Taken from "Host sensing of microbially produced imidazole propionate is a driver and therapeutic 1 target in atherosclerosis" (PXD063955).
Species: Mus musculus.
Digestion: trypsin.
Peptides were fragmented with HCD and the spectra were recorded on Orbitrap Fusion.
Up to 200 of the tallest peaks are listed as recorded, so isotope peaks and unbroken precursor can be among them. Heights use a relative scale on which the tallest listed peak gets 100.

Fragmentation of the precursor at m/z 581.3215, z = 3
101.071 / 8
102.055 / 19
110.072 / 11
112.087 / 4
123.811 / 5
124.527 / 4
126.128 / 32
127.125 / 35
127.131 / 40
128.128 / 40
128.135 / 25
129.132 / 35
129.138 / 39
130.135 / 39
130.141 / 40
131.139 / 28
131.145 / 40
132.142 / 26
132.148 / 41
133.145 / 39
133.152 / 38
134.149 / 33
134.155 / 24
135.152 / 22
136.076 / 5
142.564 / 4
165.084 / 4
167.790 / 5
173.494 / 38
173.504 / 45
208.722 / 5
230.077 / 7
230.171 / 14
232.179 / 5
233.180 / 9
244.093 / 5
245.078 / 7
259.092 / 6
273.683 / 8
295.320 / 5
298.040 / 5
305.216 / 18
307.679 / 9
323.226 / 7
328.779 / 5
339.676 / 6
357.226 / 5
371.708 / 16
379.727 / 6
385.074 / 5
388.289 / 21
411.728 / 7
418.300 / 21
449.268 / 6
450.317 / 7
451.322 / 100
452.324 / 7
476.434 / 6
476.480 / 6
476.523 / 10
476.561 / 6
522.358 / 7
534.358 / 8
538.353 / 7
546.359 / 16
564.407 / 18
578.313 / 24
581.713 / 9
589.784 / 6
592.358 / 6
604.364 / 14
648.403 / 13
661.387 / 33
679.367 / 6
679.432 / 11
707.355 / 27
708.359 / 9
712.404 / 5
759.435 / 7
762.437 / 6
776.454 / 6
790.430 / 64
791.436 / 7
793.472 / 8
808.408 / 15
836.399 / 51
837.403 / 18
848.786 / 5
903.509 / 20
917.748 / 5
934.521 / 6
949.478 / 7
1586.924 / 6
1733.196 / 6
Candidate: (tmtpro)-GSEEELNDIK(tmtpro)
Certainty: near certain, 99%
Could also be: none
Molecular formula: C62[13C]14H126N14[15N]4O27 | Calculated mass: 1740.9391 Da | Error: +2.1 ppm | Explained intensity: 61% | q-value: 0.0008 | Species: Mus musculus | Observed mass: 1740.943 Da | Order not shown by the fragments: G1-S2
Explained peaks: imm E (102.06), tag reporter (126.13), tag reporter (127.13), tag reporter (127.13), tag reporter (128.13), tag reporter (128.14), tag reporter (129.13), tag reporter (129.14), tag reporter (130.14), tag reporter (130.14), tag reporter (131.14), tag reporter (131.15), tag reporter (132.14), tag reporter (132.15), tag reporter (133.15), tag reporter (133.15), tag reporter (134.15), tag reporter (134.16), tag reporter (135.15), tag ion (305.22), b2 (449.27), y1 (451.32), y1 iso1 (452.32), y2 (564.41), b3 (578.31), y3 (679.43), b4 (707.36), b4 iso1 (708.36), y4-NH3 (776.45), y4 (793.47), a5 (808.41), b5 (836.40), b5 iso1 (837.40), b6 (949.48)